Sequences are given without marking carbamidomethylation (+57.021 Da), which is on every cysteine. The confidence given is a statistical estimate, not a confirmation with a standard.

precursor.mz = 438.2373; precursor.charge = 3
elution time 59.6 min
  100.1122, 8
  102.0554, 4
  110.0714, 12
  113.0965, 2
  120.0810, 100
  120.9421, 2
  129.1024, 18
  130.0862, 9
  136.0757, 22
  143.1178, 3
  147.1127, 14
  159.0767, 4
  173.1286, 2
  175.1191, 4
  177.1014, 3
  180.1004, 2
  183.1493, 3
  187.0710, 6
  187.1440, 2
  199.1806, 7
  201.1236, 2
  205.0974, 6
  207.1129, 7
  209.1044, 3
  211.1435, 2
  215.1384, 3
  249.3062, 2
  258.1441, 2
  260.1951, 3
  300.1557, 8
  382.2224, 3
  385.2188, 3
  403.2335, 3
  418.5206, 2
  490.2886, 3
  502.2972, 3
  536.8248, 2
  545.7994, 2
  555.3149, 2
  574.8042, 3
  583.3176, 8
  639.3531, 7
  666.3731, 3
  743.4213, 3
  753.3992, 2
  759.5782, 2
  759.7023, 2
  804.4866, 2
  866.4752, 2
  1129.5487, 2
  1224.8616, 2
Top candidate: FGELLNHVQQK
How sure: 0.99
Calculated mass: 1311.6935 Da
Precursor mass error: -2.6 ppm
Share of listed intensity explained: 69%
Species: Mus musculus
Ion assignments: Imm-E (102.0554); Imm-H (110.0714); Imm-F (120.0810); y1-H2O (129.1024); y1-NH3 (130.0862); y1 (147.1127); int. GE-CO (159.0767); a2 (177.1014); int. GE (187.0710); b2 (205.0974); y2-NH3 (258.1441); int. GEL (300.1557); y3-H2O (385.2188); y3 (403.2335); y8++ (490.2886); y4 (502.2972); y9-H2O++ (545.7994); b10-H2O++ (574.8042); y10++ (583.3176); y5 (639.3531); y6 (753.3992); y7 (866.4752)

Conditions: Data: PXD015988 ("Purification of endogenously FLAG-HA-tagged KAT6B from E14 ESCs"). This sample is of Mus musculus origin. Sample conditions: strain: E14 embryonic stem cells; material: nuclear extract; genotype: endogenous N-terminal FLAG-HA-tagged Kat6b; treatment: FLAG affinity purification, bait KAT6B; extract: anti-FLAG pull-down eluate, in-gel trypsin digest. Digestion: trypsin. Fragmentation: HCD; instrument: Orbitrap Fusion Lumos.